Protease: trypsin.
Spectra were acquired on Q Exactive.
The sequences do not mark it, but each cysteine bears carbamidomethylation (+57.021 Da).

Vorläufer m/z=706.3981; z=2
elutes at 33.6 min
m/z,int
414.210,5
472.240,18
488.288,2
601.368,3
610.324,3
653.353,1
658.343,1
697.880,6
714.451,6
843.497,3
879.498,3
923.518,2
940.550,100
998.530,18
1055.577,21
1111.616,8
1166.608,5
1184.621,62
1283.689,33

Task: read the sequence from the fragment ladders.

In neutral form, the 2+ precursor at m/z 706.3981 has a mass of 1410.782 Da.

y ladder as read from the C-terminus, with water plus a proton (19.018) as the base:
y(n) 488.288: +469.270 = residues not identified by this step
y(n) 601.368: +113.080 = L/I
y(n) 714.451: +113.083 = L/I
y(n) 843.497: +129.046 = E
y(n) 940.550: +97.053 = P
y(n) 1055.577: +115.027 = D
y(n) 1184.621: +129.044 = E
y(n) 1283.689: +99.068 = V
Taking the last y ion from MH+ leaves 128.10 = K

Result: KVEDPELL[469.270], incomplete where a mass is shown. Mass does not tell L from I, so L stands for either.

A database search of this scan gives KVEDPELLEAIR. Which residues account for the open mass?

EAIR accounts for the 469.270 gap (calc. 469.265).
Calculated mass 1410.772 Da; observed 1410.782 Da.

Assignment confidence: 99%
Peak labels: 488.288: y4, 601.368: y5, 714.451: y6, 843.497: y7, 940.550: y8, 1055.577: y9, 1184.621: y10, 1283.689: y11, 472.240: b4, 923.518: y8-17, 1166.608: y10-18, 697.880: precursor-17^2, 653.353: int PELLEA